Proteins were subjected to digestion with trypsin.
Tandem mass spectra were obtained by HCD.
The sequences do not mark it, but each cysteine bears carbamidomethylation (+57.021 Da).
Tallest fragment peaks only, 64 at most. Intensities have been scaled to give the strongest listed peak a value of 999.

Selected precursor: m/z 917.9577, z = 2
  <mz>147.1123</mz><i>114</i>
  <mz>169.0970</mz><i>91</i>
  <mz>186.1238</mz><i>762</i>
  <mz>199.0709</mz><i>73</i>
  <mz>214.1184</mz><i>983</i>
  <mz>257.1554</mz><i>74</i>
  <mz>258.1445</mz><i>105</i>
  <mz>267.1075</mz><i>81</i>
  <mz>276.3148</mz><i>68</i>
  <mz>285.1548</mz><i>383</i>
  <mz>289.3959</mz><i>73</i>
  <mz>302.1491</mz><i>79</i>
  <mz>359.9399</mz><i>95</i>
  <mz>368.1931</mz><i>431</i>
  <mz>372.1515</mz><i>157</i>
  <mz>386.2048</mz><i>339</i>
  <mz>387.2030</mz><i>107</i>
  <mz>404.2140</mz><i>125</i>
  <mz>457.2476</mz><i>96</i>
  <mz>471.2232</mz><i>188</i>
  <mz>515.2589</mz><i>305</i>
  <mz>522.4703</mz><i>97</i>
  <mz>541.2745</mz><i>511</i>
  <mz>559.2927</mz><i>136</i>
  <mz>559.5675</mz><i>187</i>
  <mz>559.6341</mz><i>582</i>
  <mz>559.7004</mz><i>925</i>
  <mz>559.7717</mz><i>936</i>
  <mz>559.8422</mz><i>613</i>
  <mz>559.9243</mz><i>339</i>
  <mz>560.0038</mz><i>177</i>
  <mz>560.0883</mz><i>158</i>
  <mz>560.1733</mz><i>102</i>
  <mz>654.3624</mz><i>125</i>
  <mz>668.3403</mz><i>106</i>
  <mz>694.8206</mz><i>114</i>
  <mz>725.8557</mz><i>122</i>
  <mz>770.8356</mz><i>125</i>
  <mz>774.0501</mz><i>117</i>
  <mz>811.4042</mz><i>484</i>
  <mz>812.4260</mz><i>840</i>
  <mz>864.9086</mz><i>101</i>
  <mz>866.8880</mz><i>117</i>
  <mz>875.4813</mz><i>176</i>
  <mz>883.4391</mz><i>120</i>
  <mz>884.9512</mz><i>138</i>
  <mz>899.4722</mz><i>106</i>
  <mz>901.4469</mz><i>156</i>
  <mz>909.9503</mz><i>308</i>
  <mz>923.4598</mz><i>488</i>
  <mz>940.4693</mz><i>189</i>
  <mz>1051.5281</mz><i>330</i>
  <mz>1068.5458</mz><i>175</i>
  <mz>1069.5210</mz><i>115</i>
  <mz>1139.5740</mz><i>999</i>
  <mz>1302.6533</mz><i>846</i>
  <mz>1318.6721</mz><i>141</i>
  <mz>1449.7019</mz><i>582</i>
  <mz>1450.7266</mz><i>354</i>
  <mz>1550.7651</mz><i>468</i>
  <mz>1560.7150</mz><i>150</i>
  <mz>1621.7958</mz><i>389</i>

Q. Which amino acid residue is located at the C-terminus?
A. Lysine (K).

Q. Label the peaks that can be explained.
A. y1 (147.11); y3 (404.21); y4 (541.27); y5 (654.36); y7 (812.43); y8 (940.47); y9 (1068.55); y10 (1139.57); y11 (1302.65); y12 (1449.70); y13 (1550.77); y14 (1621.80); y14++ (811.40); b2 (214.12); b3 (285.15); b4 (386.20); b14 (1560.72); y2-NH3 (258.14); y8-NH3 (923.46); y9-NH3 (1051.53); b4-H2O (368.19); b5-H2O (515.26); a2 (186.12); HE internal (267.11)

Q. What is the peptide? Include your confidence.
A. NVATFYAQQGTLHEQK
Assignment confidence: 99%
Alternatives: nothing close

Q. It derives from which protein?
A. NEDD4-binding protein 2 (N4BP2, Q86UW6), residues 1650 to 1665.